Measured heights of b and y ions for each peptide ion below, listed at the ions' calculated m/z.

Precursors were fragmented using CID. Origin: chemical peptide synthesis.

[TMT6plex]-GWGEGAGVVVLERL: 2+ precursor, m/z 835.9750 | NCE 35
287.1917   16% b1
288.2030   16% y2
417.2456   11% y3
473.2710   26% b2
530.3297   32% y4
629.3981   21% y5
659.3350   74% b4
716.3565   26% b5
728.4665   26% y6
770.4277   100% b13++
787.3936   37% b6
844.4151   37% b7
884.5564   26% y8
943.4835   74% b8
955.5935   16% y9
1012.6149   79% y10
1042.5519   74% b9
1141.6204   68% b10
1198.6790   47% y12
1254.7043   21% b11
1383.7469   26% b12
1384.7583   42% y13

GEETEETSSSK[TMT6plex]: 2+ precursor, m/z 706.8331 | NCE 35
316.1139   2% b3
376.2757   33% y1
417.1616   2% b4
463.3078   49% y2
546.2042   11% b5
549.2798   18% y8++
550.3398   58% y3
613.8011   16% y9++
637.3718   58% y4
675.2468   100% b6
678.3224   22% y10++
738.4195   35% y5
776.2945   29% b7
863.3265   15% b8
867.4621   44% y6
950.3585   24% b9
996.5047   5% y7
1037.3905   18% b10

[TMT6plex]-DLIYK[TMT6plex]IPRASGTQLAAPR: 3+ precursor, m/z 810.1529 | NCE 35
272.1717   4% y2
343.2088   7% y3
345.1971   36% b1
378.7218   2% y7++
414.2459   2% y4
458.2812   18% b2
486.2671   2% y10++
546.3469   13% b5++
564.3176   7% y11++
571.3653   9% b3
602.8889   27% b6++
612.8440   16% y12++
651.4153   11% b7++
655.3886   9% y6
669.3860   9% y13++
729.4659   18% b8++
734.4286   11% b4
756.4363   9% y7
764.9844   22% b9++
813.4577   4% y8
837.0112   4% b11++
848.0150   18% y14++
887.5350   7% b12++
900.4897   4% y9
929.5466   31% y15++
951.5643   29% b13++
971.5269   20% y10
986.0887   24% y16++
1008.1063   18% b14++
1042.6307   100% y17++
1043.6249   38% b15++
1079.1434   58% b16++
1091.6865   18% b5
1127.6279   56% y11
1204.7705   16% b6
1224.6808   7% y12
1337.7648   2% y13

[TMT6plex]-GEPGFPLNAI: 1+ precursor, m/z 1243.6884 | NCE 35
416.2343   23% b2
513.2870   5% b3
527.3188   15% y5
570.3085   16% b4
674.3872   5% y6
717.3769   99% b5
814.4297   6% b6
828.4614   100% y8
927.5137   35% b7
957.5040   4% y9
1041.5566   62% b8
1112.5938   95% b9

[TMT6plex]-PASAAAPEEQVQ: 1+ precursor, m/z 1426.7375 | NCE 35
398.2601   1% b2
485.2921   14% b3
556.3292   25% b4
627.3663   58% b5
698.4034   100% b6
729.3414   9% y6
795.4562   2% b7
800.3785   4% y7
924.4988   16% b8
1053.5414   28% b9
1181.6000   63% b10
1280.6685   74% b11

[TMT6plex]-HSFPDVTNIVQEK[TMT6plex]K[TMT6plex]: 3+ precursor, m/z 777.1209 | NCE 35
301.1684   1% b3++
367.2291   34% b1
376.2757   19% y1
407.2083   6% b5++
431.7917   6% y3++
454.2611   14% b2
456.7425   15% b6++
495.8210   13% y4++
507.2663   6% b7++
545.3552   14% y5++
564.2878   22% b8++
601.3296   38% b3
601.8973   11% y6++
620.8298   12% b9++
658.9188   12% y7++
670.3640   7% b10++
698.3823   12% b4
709.4426   22% y8++
733.5336   34% y2
734.3933   25% b11++
758.9768   62% y9++
798.9146   6% b12++
813.4092   33% b5
816.4902   6% y10++
862.5762   13% y3
865.0167   100% y11++
912.4777   8% b6
938.5508   40% y12++
977.5436   26% b13++
982.0668   95% y13++
990.6348   28% y4
1013.5254   5% b7
1089.7032   23% y5
1127.5682   5% b8
1202.7872   2% y6
1240.6523   4% b9
1316.8302   4% y7
1339.7208   4% b10
1417.8779   4% y8
1596.8219   4% b12
1729.0260   3% y11

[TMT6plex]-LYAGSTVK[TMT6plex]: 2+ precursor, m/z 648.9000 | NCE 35
332.2156   6% y4++
343.2543   23% b1
360.7263   9% y5++
376.2757   100% y1
475.3441   20% y2
477.7765   17% y7++
506.3176   34% b2
576.3918   31% y3
577.3547   54% b3
634.3762   57% b4
663.4238   20% y4
720.4453   57% y5
721.4082   29% b5
791.4824   31% y6
822.4559   23% b6
921.5243   40% b7
954.5458   26% y7

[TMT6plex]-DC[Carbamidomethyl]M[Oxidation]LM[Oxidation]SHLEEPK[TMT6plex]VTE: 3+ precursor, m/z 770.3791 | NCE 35
345.1971   7% b1
505.2278   7% b2
568.7404   36% b7++
625.2825   29% b8++
652.2632   7% b3
655.8613   14% y9++
689.8038   36% b9++
699.3773   21% y10++
705.4344   14% y4
754.3251   79% b10++
802.4872   100% y5
912.3827   14% b5
931.5298   36% y6
982.9701   7% y14++
999.4147   14% b6
1060.5724   64% y7
1173.6565   29% y8

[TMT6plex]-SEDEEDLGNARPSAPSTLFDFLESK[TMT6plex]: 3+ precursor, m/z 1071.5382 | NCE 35
317.2022   3% b1
353.2209   1% y4++
376.2757   15% y1
446.2448   7% b2
463.3078   19% y2
557.8027   2% y7++
561.2718   37% b3
592.3503   7% y3
690.3144   13% b4
705.4344   11% y4
708.3846   2% y10++
723.3389   16% b11++
756.9110   2% y11++
771.8653   19% b12++
792.4296   6% y12++
815.3813   5% b13++
835.9456   4% y13++
850.8999   6% b14++
852.5028   45% y5
884.4720   10% y14++
899.4263   16% b15++
934.3839   61% b6
962.5225   11% y15++
967.5298   16% y6
993.4661   14% b17++
998.0411   11% y16++
1047.4680   15% b7
1050.0082   41% b18++
1055.0625   16% y17++
1083.5732   6% y18++
1104.4894   8% b8
1114.5981   14% y7
1123.5424   9% b19++
1140.1152   100% y19++
1181.0558   87% b20++
1197.6288   14% y20++
1218.5323   9% b9
1227.6823   7% y8
1254.5901   15% b21++
1262.1500   9% y21++
1289.5695   9% b10
1311.1321   15% b22++
1326.6714   12% y22++
1375.6533   21% b23++
1384.1848   6% y23++
1415.7620   2% y10
1419.1694   13% b24++
1445.6705   4% b11
1448.7062   3% y24++
1512.8147   9% y11
1542.7234   4% b12
1583.8518   2% y12
1629.7554   2% b13
1670.8839   3% y13
1700.7925   3% b14
1767.9366   10% y14
1797.8452   1% b15
1985.9249   5% b17

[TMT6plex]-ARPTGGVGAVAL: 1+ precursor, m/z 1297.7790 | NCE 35
457.3084   24% b2
586.3559   1% y7
643.3774   2% y8
655.4089   5% b4
712.4304   8% b5
769.4518   9% b6
841.4778   25% y10
868.5202   8% b7
925.5417   17% b8
996.5788   16% b9
997.5789   24% y11
1095.6472   39% b10
1166.6843   100% b11

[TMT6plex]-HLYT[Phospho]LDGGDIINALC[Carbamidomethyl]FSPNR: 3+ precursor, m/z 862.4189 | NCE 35
289.1619   2% y2
367.2291   3% b1
386.2146   35% y3
390.6765   1% y6++
412.6989   3% b4++
447.2185   2% y7++
469.2409   3% b5++
473.2467   81% y4
480.3132   5% b2
482.7371   2% y8++
526.7544   5% b6++
539.7585   7% y9++
555.2651   6% b7++
583.7759   5% b8++
596.3006   3% y10++
620.3151   32% y5
641.2894   93% b9++
643.3765   11% b3
652.8427   4% y11++
697.8314   81% b10++
710.3561   6% y12++
738.8668   6% y13++
754.3734   41% b11++
767.3776   12% y14++
780.3458   86% y6
811.3948   53% b12++
824.3905   20% b4
846.9135   100% b13++
881.4330   4% y16++
893.4298   37% y7
903.4554   52% b14++
937.4746   10% b5
964.4669   23% y8
971.9401   4% y17++
983.4708   42% b15++
1052.5016   14% b6
1053.4717   8% y18++
1057.0050   60% b16++
1078.5099   48% y9
1100.5210   36% b17++
1109.5229   5% b7
1149.0474   2% b18++
1166.5444   4% b8
1191.5939   20% y10
1206.0688   3% b19++
1281.5714   6% b9
1304.6780   2% y11
1394.6555   5% b10
1419.7050   1% y12
1476.7263   1% y13
1507.7395   4% b11

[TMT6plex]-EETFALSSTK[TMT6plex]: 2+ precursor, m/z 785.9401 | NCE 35
359.2128   30% b1
376.2757   24% y1
477.3234   20% y2
488.2554   48% b2
564.3555   36% y3
589.3031   39% b3
606.8373   2% y9++
651.3875   96% y4
736.3715   57% b4
764.4716   100% y5
807.4086   82% b5
835.5087   58% y6
920.4927   63% b6
982.5771   40% y7
1007.5247   26% b7
1083.6248   50% y8
1094.5568   6% b8
1195.6044   7% b9
1212.6674   27% y9

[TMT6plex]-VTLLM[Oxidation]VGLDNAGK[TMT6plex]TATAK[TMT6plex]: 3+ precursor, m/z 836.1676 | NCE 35
376.2757   17% y1
543.3704   33% b3
567.8660   17% y7++
619.3976   17% y4
656.4544   33% b4
660.4060   100% y9++
717.9195   17% y10++
720.4453   33% y5
802.9722   50% y12++
803.4898   67% b5
852.5065   33% y13++
894.0287   50% b13++
926.0242   17% y14++
982.5662   17% y15++
1089.6321   50% y17++
1134.7247   17% y7
1187.6907   33% b9

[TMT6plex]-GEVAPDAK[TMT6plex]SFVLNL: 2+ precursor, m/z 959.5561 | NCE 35
287.1917   1% b1
416.2343   16% b2
515.3027   16% b3
586.3398   26% b4
613.8609   9% b8++
657.3769   10% b9++
683.3926   1% b5
730.9111   37% b10++
780.4453   68% b11++
798.4195   47% b6
816.4639   2% y13++
836.9874   61% b12++
869.4566   4% b7
894.0088   100% b13++
1049.6556   4% y7
1120.6927   35% y8
1226.7145   3% b8
1235.7197   2% y9
1332.7725   24% y10
1403.8096   9% y11
1460.8149   1% b10
1502.8781   4% y12
1559.8834   1% b11
1631.9205   1% y13